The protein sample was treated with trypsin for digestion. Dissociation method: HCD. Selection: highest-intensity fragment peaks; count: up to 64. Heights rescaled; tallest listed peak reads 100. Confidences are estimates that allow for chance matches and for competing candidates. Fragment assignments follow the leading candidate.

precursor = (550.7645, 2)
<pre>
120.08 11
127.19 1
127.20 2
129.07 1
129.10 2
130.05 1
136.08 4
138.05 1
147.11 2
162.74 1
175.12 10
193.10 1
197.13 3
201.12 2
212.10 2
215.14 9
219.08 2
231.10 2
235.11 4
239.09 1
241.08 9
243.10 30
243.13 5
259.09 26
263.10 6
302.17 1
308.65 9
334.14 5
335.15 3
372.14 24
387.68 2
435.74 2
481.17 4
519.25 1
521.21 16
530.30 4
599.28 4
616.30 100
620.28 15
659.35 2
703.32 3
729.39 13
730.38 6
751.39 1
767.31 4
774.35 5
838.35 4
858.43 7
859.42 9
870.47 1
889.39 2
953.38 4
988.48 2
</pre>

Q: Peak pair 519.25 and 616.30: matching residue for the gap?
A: For a gap of 97.05, the match is proline (P), with residue mass 97.05.

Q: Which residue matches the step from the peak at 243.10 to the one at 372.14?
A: The gap comes to 129.04. The residue that fits is glutamate (E), residue mass 129.04.

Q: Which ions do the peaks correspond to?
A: 175.12 y1, 519.25 y4, 616.30 y5, 308.65 y5++, 729.39 y6, 858.43 y7, 243.10 b2, 372.14 b3, 599.28 y5-NH3, 212.10 int(PN), 215.14 int(EI-CO), 231.10 int(TE), 241.08 int(EE-H2O), 243.13 int(EI), 259.09 int(EE)

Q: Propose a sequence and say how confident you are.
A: [+42.0106]-AEEIPNTER
Chance of being right: 99%
Alternatives: nothing close

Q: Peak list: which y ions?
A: y1, y4, y5, y6 and y7.